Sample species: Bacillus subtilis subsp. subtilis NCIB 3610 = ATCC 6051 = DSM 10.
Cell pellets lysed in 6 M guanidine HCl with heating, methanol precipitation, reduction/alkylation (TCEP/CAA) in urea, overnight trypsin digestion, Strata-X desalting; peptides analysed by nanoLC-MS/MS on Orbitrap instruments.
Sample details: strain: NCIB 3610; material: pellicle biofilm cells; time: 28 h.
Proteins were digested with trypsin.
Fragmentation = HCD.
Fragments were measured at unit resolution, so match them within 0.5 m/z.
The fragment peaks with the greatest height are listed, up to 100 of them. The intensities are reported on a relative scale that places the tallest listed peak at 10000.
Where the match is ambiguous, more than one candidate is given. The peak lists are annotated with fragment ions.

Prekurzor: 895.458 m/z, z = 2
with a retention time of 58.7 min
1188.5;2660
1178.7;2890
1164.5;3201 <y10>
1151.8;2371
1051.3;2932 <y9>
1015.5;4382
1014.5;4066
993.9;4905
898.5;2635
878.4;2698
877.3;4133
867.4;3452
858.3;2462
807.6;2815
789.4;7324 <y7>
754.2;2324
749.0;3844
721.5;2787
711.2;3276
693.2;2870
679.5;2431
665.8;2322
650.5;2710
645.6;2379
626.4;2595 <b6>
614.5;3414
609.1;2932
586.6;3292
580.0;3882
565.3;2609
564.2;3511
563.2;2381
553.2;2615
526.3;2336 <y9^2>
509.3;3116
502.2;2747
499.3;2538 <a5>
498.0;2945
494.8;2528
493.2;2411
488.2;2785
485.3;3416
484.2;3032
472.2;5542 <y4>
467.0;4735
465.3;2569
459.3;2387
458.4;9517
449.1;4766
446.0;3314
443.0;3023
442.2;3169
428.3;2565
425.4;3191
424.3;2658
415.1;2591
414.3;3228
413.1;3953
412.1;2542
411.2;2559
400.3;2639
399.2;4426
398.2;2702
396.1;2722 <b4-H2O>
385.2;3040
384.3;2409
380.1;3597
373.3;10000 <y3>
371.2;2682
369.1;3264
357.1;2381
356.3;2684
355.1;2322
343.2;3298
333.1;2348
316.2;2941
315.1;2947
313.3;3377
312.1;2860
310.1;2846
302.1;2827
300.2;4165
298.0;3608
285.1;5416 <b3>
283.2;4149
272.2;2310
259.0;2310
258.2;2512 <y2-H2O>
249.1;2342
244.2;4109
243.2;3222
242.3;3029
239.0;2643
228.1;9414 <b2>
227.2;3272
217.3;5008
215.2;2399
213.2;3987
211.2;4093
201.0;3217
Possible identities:
1. NIGELVIFDMGEVPEK, very strong
Calculated mass: 1788.8968 Da | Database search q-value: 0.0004 | Protein match: Uncharacterized protein YwrJ (ywrJ, O05223) | Location: 175-190 | Neutral mass: 1788.901 Da